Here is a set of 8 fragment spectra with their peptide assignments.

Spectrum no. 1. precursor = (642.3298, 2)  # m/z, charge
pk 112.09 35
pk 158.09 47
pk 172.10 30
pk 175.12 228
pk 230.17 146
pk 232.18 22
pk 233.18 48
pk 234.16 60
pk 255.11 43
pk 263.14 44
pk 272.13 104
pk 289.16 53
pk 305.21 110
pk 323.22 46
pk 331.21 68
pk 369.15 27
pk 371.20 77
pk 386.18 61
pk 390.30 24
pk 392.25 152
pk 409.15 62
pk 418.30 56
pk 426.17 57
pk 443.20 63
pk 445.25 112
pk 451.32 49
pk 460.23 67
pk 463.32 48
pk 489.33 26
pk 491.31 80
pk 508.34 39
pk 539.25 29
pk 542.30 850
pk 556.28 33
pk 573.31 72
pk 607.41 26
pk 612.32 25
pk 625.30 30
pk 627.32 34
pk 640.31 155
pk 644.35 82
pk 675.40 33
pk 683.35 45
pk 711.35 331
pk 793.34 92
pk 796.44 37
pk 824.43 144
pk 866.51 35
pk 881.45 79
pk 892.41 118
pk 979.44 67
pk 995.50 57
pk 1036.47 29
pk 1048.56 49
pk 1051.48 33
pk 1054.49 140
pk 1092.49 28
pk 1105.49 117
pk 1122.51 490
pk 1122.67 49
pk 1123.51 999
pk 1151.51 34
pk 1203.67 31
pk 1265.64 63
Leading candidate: [+304.2071]-SVC[+45.9877]ALGNNR
Confidence: 0.90
Other candidates: none
Protein match: Ryanodine receptor 1 (Ryr1, E9PZQ0)
Assignments: immonium R-NH3 = 112.09, y1-NH3 = 158.09, y1 = 175.12, y2-NH3 = 272.13, y2 = 289.16, tag ion = 305.21, y3-NH3 = 386.18, b1 = 392.25, y4-NH3 = 443.20, y4 = 460.23, a2 = 463.32, b2 = 491.31, y5-NH3 = 556.28, y5 = 573.31, a3 = 612.32, y6-NH3 = 627.32, b3 = 640.31, y6 = 644.35, a4 = 683.35, b4 = 711.35, y7 = 793.34, a5 = 796.44, b5 = 824.43, b6 = 881.45, y8 = 892.41, b7 = 995.50

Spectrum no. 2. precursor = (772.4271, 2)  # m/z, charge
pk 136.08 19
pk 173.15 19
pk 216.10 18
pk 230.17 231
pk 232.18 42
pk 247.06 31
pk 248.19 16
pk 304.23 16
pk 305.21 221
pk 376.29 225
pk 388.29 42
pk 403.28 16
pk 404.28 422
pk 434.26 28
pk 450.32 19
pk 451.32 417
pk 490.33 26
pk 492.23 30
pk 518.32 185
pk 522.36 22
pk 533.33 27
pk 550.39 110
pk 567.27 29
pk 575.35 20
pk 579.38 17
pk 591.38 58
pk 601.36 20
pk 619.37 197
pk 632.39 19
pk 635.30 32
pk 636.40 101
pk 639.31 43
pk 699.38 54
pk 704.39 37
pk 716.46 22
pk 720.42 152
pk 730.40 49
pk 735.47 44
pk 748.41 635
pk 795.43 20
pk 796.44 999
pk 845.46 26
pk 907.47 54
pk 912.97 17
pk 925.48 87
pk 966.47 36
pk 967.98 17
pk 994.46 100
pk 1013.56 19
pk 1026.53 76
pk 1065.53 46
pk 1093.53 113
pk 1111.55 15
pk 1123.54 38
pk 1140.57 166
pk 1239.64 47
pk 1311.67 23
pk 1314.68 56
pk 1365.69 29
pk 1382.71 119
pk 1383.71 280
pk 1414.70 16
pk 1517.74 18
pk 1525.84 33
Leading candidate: [+304.2071]-VNTEPC[+45.9877]VK[+304.2071]
Confidence: 0.90
Other candidates: none
Protein match: Titin (Ttn, A2ASS6)
Assignments: internal-NT = 216.10, internal-PC[+45.9877] = 247.06, tag ion = 305.21, a1 = 376.29, b1 = 404.28, y1 = 451.32, a2 = 490.33, b2 = 518.32, y2 = 550.39, a3 = 591.38, b3-H2O = 601.36, b3 = 619.37, y3 = 699.38, a4 = 720.42, b4-H2O = 730.40, b4 = 748.41, y4 = 796.44, b5 = 845.46, y5-H2O = 907.47, y5 = 925.48, a6 = 966.47, b6 = 994.46, y6 = 1026.53, a7 = 1065.53, b7 = 1093.53, y7-NH3 = 1123.54, y7 = 1140.57

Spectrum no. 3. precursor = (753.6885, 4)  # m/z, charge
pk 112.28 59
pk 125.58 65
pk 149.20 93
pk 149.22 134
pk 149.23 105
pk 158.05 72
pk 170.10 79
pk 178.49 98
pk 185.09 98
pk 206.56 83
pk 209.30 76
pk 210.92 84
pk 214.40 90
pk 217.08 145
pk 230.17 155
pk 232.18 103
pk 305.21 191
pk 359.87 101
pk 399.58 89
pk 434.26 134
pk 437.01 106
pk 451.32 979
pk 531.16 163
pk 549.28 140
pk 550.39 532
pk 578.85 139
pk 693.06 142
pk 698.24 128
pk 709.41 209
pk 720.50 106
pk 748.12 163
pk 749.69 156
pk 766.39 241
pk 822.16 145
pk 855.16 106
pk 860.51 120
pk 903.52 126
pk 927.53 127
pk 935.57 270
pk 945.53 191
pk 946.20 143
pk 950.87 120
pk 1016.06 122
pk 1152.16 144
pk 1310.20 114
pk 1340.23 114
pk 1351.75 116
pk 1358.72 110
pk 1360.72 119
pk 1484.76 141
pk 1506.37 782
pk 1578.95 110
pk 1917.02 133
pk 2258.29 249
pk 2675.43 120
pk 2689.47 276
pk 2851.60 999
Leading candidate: (tmtpro)-EDK(tmtpro)YEEEIK(tmtpro)LLEEK(tmtpro)
Confidence: 0.99
Other candidates: none
Cleavages seen: 6 of 13
Protein match: Tropomyosin beta chain (Tpm2, P58774)
Assignments: tag ion = 305.21, b1 = 434.26, y1 = 451.32, b2 = 549.28, b9^3+ = 693.06, y3 = 709.41, b7^2+ = 766.39, y5 = 935.57, b11^2+ = 1152.16, precursor^2+ = 1506.37

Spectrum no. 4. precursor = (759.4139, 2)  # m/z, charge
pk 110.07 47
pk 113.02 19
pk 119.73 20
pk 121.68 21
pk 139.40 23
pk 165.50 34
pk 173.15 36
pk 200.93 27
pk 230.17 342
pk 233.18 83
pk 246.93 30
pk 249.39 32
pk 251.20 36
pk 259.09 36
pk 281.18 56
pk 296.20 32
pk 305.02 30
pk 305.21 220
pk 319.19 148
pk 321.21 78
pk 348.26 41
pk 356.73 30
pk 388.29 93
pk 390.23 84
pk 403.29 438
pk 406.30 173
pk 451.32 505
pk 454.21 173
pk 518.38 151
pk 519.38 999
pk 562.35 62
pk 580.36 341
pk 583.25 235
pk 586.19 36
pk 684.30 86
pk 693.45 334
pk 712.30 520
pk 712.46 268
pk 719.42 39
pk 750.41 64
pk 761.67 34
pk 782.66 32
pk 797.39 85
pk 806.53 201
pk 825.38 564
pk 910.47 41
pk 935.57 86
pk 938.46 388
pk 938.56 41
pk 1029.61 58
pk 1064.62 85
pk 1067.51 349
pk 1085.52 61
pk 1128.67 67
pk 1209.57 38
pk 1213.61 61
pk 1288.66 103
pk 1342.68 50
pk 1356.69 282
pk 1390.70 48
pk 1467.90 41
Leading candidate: [+304.2071]-C[+45.9877]EELLEK[+304.2071]
Confidence: 0.85
Other candidates: something unlisted [0.15]
Assignments: internal-EE = 259.09, tag ion = 305.21, y1 = 451.32, b1 = 454.21, y2-H2O = 562.35, y2 = 580.36, b2 = 583.25, a3 = 684.30, y3 = 693.45, b3 = 712.30, precursor-H2O^2+ = 750.41, a4 = 797.39, y4 = 806.53, b4 = 825.38, a5 = 910.47, y5 = 935.57, b5 = 938.46, y6 = 1064.62, b6 = 1067.51

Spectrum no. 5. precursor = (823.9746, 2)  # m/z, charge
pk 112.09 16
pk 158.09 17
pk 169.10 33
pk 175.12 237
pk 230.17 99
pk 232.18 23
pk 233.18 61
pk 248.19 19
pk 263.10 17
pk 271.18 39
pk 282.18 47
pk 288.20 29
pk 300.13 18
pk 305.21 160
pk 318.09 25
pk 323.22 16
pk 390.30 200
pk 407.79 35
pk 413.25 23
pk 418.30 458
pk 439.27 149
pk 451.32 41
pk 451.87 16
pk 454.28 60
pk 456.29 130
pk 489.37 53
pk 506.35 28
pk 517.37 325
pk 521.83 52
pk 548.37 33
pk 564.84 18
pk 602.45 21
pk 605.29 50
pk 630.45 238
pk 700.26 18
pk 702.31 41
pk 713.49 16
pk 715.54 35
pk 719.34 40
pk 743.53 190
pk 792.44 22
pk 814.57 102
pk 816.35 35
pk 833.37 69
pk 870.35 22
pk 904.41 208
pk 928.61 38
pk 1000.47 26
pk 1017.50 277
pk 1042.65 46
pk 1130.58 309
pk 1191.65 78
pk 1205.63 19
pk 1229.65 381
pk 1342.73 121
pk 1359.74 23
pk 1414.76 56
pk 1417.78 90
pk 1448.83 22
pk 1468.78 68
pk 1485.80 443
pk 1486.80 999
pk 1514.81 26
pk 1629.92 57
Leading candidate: [+304.2071]-LVILANNC[+45.9877]PALR
Confidence: 0.90
Other candidates: none
Protein match: Large ribosomal subunit protein eL30 (Rpl30, P62889)
Assignments: immonium R-NH3 = 112.09, y1-NH3 = 158.09, internal-PA = 169.10, y1 = 175.12, y2-NH3 = 271.18, internal-PAL = 282.18, y2 = 288.20, internal-ANN = 300.13, tag ion = 305.21, internal-C[+45.9877]PA = 318.09, a1 = 390.30, b1 = 418.30, y4-NH3 = 439.27, y4 = 456.29, a2 = 489.37, b2 = 517.37, a3 = 602.45, y5 = 605.29, b3 = 630.45, y6-NH3 = 702.31, a4 = 715.54, y6 = 719.34, b4 = 743.53, b5 = 814.57, y7-NH3 = 816.35, y7 = 833.37, y8 = 904.41, b6 = 928.61, y9-NH3 = 1000.47, y9 = 1017.50, b7 = 1042.65, y10 = 1130.58, b8 = 1191.65, y11 = 1229.65, b10 = 1359.74

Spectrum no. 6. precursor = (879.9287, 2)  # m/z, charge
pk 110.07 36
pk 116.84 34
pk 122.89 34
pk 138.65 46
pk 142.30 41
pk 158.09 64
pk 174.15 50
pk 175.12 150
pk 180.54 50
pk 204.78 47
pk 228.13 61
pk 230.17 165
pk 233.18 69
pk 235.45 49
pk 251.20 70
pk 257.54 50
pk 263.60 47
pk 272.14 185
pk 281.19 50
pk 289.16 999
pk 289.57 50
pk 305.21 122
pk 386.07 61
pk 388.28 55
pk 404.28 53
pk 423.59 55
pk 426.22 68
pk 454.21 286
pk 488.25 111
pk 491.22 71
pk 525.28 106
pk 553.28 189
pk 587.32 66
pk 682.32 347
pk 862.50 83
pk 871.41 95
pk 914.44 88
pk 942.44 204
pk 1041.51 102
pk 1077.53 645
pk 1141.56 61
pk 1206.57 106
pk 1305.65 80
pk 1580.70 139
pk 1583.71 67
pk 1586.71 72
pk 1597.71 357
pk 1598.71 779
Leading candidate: [+304.2071]-C[+45.9877]VEPYVQVSDNR
Confidence: 0.90
Other candidates: none
Protein match: EGF-containing fibulin-like extracellular matrix protein 2 (Efemp2, Q9WVJ9)
Assignments: y1-NH3 = 158.09, y1 = 175.12, internal-VQ = 228.13, y2-NH3 = 272.14, y2 = 289.16, tag ion = 305.21, a1 = 426.22, b1 = 454.21, internal-PYVQ = 488.25, y4 = 491.22, a2 = 525.28, b2 = 553.28, internal-PYVQV = 587.32, b3 = 682.32, precursor-NH3^2+ = 871.41, a5 = 914.44, b5 = 942.44, b6 = 1041.51, y9 = 1077.53, y10 = 1206.57, y11 = 1305.65

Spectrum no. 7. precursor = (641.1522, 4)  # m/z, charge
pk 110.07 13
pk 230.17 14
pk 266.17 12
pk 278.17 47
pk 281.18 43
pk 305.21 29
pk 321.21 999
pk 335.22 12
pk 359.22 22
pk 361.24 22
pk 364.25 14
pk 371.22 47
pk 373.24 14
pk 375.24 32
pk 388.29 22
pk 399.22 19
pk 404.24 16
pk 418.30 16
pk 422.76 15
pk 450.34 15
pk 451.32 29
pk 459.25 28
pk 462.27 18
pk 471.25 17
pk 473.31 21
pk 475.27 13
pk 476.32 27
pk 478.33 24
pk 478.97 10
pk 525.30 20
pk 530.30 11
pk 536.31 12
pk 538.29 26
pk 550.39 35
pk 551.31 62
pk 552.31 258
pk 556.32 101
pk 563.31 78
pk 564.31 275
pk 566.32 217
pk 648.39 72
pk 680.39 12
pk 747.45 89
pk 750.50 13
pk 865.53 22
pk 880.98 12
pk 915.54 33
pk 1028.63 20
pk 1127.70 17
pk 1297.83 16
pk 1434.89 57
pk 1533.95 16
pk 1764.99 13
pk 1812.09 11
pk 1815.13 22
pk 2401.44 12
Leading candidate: (tmtpro)-LTEVPALVHK(tmtpro)DTVVK(tmtpro)
Confidence: 0.99
Other candidates: none
Cleavages seen: 11 of 14
Protein match: Pregnancy zone protein (Pzp, Q61838)
Assignments: immonium H = 110.07, tag ion = 305.21, b1 = 418.30, y1 = 451.32, y7^3+ = 478.97, y2 = 550.39, b3 = 648.39, b4 = 747.45, y4 = 750.50, y5 = 865.53, b6 = 915.54, b7 = 1028.63, b8 = 1127.70, y6 = 1297.83, y7 = 1434.89, y8 = 1533.95, b11 = 1812.09, y11 = 1815.13

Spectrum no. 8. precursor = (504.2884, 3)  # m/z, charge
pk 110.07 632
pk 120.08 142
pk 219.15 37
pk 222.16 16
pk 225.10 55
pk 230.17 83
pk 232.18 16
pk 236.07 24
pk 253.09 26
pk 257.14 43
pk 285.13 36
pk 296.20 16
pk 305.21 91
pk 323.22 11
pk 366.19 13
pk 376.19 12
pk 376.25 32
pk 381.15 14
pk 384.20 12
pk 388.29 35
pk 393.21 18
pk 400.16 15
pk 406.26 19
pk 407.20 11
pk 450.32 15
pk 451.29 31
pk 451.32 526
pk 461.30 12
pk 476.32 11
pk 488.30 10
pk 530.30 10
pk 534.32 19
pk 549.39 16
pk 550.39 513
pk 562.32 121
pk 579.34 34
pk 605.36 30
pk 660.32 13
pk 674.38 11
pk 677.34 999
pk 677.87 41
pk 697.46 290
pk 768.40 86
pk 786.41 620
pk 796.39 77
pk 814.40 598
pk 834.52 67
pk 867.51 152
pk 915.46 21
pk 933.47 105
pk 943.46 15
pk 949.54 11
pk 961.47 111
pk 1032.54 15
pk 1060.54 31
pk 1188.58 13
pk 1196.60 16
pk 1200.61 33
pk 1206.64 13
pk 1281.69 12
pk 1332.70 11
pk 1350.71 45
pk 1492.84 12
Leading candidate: (tmtpro)-EQDHFVK(tmtpro)
Confidence: 0.99
Other candidates: none
Cleavages seen: 5 of 6
Protein match: Pleckstrin homology-like domain family B member 2 (Phldb2, Q8K1N2)
Assignments: immonium H = 110.07, immonium F = 120.08, internal-DH-CO = 225.10, internal-DH = 253.09, internal-HF-CO = 257.14, internal-HF = 285.13, tag ion = 305.21, internal-QDH = 381.15, internal-HFV = 384.20, internal-DHF = 400.16, a1 = 406.26, y1 = 451.32, y6-H2O^2+ = 530.30, a2 = 534.32, y2 = 550.39, b2 = 562.32, b3-NH3 = 660.32, b3 = 677.34, y3 = 697.46, a4 = 786.41, b4-H2O = 796.39, b4 = 814.40, y4 = 834.52, a5 = 933.47, b5-H2O = 943.46, y5 = 949.54, b5 = 961.47, a6 = 1032.54, b6 = 1060.54

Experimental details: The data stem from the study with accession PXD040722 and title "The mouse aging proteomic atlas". The sample comes from Mus musculus. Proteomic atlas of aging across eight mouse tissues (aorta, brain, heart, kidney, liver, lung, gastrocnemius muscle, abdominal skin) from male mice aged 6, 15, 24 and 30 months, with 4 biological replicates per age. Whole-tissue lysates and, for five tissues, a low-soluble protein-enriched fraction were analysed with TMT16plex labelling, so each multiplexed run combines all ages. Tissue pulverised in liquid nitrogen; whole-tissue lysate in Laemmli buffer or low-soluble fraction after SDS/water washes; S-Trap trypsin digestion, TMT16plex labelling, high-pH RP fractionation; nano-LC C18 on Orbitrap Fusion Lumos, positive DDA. Digestion protease: trypsin. Recorded on Orbitrap Fusion Lumos.